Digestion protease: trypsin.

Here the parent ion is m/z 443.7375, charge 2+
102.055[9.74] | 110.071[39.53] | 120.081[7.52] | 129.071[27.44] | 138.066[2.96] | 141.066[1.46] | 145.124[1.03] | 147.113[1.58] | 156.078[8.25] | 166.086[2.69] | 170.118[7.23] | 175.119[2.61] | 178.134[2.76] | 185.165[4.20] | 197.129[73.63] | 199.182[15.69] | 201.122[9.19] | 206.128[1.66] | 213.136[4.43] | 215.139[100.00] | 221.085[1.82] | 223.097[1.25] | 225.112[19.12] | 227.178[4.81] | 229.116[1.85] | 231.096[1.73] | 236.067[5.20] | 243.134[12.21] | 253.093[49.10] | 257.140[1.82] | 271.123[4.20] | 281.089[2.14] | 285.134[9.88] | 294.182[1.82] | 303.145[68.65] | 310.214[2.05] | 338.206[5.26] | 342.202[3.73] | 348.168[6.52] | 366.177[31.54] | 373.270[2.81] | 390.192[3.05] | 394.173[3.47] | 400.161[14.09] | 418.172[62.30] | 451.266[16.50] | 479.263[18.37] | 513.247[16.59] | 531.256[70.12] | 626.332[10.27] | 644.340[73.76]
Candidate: EILLDHF (0.98)
Chemical formula: C42H63N9O12
Theoretical neutral mass: 885.4596 Da
Precursor error: +0.9 ppm
Matched intensity: 71%
Backbone bonds with an ion: 5 of 6
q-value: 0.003
Specificity: one end was not made by the enzyme
Residues whose order the peaks leave open: E1-I2
What each peak is: {"a1": 102.055, "imm(H)": 110.071, "imm(F)": 120.081, "y1": 166.086, "a2": 215.139, "b2": 243.134, "internal-DH": 253.093, "y2-H2O": 285.134, "y2": 303.145, "b3-H2O": 338.206, "internal-LLD": 342.202, "internal-LDH": 366.177, "y3-H2O": 400.161, "y3": 418.172, "internal-LLDH": 479.263, "y4-H2O": 513.247, "y4": 531.256, "y5-H2O": 626.332, "y5": 644.340}